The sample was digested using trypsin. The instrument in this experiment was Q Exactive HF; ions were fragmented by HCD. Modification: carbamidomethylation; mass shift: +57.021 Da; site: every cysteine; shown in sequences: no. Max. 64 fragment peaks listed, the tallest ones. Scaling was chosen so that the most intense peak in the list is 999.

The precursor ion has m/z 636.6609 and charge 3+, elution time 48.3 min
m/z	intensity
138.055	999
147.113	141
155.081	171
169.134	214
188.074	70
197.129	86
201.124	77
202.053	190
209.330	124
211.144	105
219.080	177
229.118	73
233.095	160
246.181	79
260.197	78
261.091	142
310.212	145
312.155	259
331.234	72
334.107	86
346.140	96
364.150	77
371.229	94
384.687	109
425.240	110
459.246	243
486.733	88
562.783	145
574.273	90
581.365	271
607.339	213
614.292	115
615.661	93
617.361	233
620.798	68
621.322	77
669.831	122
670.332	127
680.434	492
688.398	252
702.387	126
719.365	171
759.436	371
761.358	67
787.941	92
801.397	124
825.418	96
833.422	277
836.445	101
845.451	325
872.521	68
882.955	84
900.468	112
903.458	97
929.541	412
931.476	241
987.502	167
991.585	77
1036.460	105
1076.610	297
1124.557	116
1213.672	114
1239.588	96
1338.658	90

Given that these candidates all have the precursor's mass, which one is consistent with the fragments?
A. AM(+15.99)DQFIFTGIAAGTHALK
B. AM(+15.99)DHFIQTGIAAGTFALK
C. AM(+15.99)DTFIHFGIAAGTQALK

AM(+15.99)DTFIHFGIAAGTQALK, choice C. Match counts for b and y ions: 7 for A, 7 for B and 16 for C.

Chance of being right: 0.99
Fragment annotation: 929.541 y10 | 759.436 y8 | 845.451 y16 2+ | 1076.610 y11 | 688.398 y7 | 617.361 y6 | 607.339 y12 2+ | 219.080 b2 | 155.081 b2-CH4SO | 147.113 y1 | 1213.672 y12 | 1036.460 b9 | 836.445 y16-H2O 2+ | 346.140 internal DTF-H2O | 787.941 y15 2+ | 334.107 b3 | 260.197 y2 | 364.150 internal DTF | 331.234 y3 | 872.521 y9
Likely also present: KIEPLVPVDLVVDHSVQVDHFR [z=4] - 371.229 b3 | 459.246 y3 | 574.273 y4 | 581.365 b5 | 680.434 b6 | 801.397 y6 | 900.468 y7 | 987.502 y8 | 991.585 b9 | 1124.557 y9 | 1239.588 y10 | 1338.658 y11